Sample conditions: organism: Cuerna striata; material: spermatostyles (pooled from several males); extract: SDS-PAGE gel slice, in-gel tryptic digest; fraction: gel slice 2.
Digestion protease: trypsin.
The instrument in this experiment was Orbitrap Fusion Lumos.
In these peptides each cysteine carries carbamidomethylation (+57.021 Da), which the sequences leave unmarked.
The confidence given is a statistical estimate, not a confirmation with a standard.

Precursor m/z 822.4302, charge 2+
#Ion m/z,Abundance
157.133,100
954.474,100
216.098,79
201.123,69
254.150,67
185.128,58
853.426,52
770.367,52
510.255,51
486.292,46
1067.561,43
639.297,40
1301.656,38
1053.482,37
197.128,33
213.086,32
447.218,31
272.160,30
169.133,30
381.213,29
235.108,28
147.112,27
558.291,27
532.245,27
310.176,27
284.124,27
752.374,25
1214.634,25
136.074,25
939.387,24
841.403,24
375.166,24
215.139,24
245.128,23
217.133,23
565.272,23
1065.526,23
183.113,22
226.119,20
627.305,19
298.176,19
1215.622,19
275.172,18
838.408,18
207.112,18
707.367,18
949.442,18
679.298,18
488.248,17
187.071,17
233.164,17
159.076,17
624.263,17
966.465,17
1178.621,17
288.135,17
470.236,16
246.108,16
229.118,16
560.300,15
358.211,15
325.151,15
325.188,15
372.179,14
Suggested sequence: ALSASFLTTLEEAYK
Confidence in the match: secure
Next best: nothing close
Modifications: none
Elemental formula: C75H118N16O25
Calculated mass: 1642.8454 Da
Mass error: +0.3 ppm
Share of listed intensity explained: 41%
Backbone bonds with an ion: 13 of 14
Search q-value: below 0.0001
Precursor neutral mass: 1642.846 Da
Residues whose order the peaks leave open: A1-L2
Fragment matches:
| m/z | ion |
|---|---|
| 136.07 | Y immonium |
| 147.11 | y1 |
| 157.13 | a2 |
| 185.13 | b2 |
| 246.11 | internal SAS |
| 254.15 | b3-H2O |
| 272.16 | b3 |
| 310.18 | y2 |
| 325.19 | b4-H2O |
| 372.18 | internal LEE |
| 381.21 | y3 |
| 510.26 | y4 |
| 639.30 | y5 |
| 752.37 | y6 |
| 853.43 | y7 |
| 954.47 | y8 |
| 1067.56 | y9 |
| 1214.63 | y10 |
| 1301.66 | y11 |